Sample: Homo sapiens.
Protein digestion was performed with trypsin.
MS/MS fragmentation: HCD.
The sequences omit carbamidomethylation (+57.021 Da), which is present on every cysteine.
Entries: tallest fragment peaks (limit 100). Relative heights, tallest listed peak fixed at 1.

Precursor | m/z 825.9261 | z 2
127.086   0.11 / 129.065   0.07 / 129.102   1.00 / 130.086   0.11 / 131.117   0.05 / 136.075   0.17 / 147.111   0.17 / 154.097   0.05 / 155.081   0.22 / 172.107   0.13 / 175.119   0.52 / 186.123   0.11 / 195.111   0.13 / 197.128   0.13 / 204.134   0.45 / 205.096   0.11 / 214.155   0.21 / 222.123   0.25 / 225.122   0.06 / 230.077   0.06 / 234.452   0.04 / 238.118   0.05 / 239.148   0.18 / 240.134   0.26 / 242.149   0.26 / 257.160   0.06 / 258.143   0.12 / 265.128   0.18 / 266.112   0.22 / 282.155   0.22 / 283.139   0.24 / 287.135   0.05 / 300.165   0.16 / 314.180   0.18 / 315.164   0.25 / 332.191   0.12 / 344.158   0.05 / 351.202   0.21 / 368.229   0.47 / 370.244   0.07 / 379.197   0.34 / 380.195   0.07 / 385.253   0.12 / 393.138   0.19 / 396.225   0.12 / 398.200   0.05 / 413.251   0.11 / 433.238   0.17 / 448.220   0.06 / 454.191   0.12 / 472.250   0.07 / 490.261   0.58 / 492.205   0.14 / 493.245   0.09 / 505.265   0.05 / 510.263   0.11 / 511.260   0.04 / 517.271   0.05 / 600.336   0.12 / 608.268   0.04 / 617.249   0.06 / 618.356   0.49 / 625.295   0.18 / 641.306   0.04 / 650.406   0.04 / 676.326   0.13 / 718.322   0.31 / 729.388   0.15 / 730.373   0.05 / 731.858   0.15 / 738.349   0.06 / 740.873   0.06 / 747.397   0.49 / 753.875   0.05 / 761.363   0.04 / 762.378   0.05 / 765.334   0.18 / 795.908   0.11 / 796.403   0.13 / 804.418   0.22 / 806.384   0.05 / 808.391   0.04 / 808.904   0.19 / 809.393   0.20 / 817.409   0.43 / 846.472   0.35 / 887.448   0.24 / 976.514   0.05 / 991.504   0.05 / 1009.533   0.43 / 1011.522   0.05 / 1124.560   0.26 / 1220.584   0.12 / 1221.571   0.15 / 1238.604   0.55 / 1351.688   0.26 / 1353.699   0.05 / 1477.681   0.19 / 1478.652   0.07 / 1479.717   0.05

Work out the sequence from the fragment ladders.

The precursor at m/z 825.9261, charge 2+, has a neutral mass of 1649.838 Da.

y ions read from the C-terminal end; the starting point is water plus a proton (19.018):
y1 147.111: +128.093 = K
y2 204.134: +57.023 = G
y3 332.191: +128.057 = Q
y4 433.238: +101.047 = T
y5 490.261: +57.023 = G
y6 618.356: +128.095 = K
y7 747.397: +129.041 = E
y8 846.472: +99.075 = V
y9 1009.533: +163.061 = Y
y10 1124.560: +115.027 = D
y11 1238.604: +114.044 = N
y12 1351.688: +113.084 = L/I
Last y -> MH+ (whole peptide): 299.16 = a gap (could be L/I + W, in either order)

b series read N-terminus first; origin at a proton (1.007):
b1 172.107: +171.100 = K with the terminal +43.01
b2 300.165: +128.058 = Q
b3 413.251: +113.086 = L/I

The peptide comes out as (carb)-KQINDYVEKGTQGK, calculated mass 1649.837 Da. The ladders do not distinguish L from I.

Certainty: confident
Identified fragments: y1-H2O at 129.10, y1-NH3 at 130.09, imm Y at 136.08, y1 at 147.11, b1 at 172.11, y2-H2O at 186.12, y2 at 204.13, internal QI-CO at 214.16, internal ND at 230.08, internal EK-H2O at 240.13, internal QI at 242.15, internal EK at 258.14, b2-H2O at 282.16, b2-NH3 at 283.14, internal GTQ at 287.14, b2 at 300.17, y3-H2O at 314.18, y3-NH3 at 315.16, y3 at 332.19, internal GTQG at 344.16, a3 at 385.25, internal NDY at 393.14, b3-NH3 at 396.23, b3 at 413.25, y4 at 433.24, y5-H2O at 472.25, y5 at 490.26, internal NDYV at 492.21, y9 2+ at 505.27, b4-NH3 at 510.26, y6-H2O at 600.34, y6 at 618.36, b5-NH3 at 625.30, y7-H2O at 729.39, y7-NH3 at 730.37, y13-NH3 2+ at 731.86, y7 at 747.40, prec-NH3 2+ at 817.41, y8 at 846.47, y9-H2O at 991.50, y9 at 1009.53, y10 at 1124.56, y11-H2O at 1220.58, y11-NH3 at 1221.57, y11 at 1238.60, y12 at 1351.69, y13 at 1479.72